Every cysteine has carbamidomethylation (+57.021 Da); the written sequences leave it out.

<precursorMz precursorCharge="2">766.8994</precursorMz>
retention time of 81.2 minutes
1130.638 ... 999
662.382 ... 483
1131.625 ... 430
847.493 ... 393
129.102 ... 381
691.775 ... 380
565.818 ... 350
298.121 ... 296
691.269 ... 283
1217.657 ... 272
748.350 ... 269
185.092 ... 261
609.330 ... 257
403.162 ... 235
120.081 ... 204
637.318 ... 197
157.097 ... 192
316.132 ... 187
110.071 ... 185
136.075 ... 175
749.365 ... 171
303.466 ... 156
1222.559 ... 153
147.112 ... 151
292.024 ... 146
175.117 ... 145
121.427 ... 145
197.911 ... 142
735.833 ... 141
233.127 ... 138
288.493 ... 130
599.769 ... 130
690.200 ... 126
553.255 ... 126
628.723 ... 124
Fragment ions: y_1 at 147.112; y_6 at 662.382; y_8 at 847.493; y_10 at 1130.638; y_10++ at 565.818; y_11 at 1217.657; y_11++ at 609.330; b_2 at 185.092; b_3 at 316.132; b_4 at 403.162; y_1-H2O at 129.102; b_3-H2O at 298.121; a_2 at 157.097; Imm-F at 120.081
Peptide: SPMSPWGKPTLGFK
Est. probability: 0.90
PTMs: none
Formula: C72H109N17O18S
Precursor mass error: -1.0 ppm
Species: Bacillus atrophaeus
Measured neutral mass: 1531.784 Da

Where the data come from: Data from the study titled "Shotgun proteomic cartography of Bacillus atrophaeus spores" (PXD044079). Origin (species): Bacillus atrophaeus ATCC 9372. Experimental condition: strain: ATCC 9372; material: spores; extract: SDS-PAGE single band, trypsin digest. The digesting enzyme was trypsin. MS used: Q Exactive HF.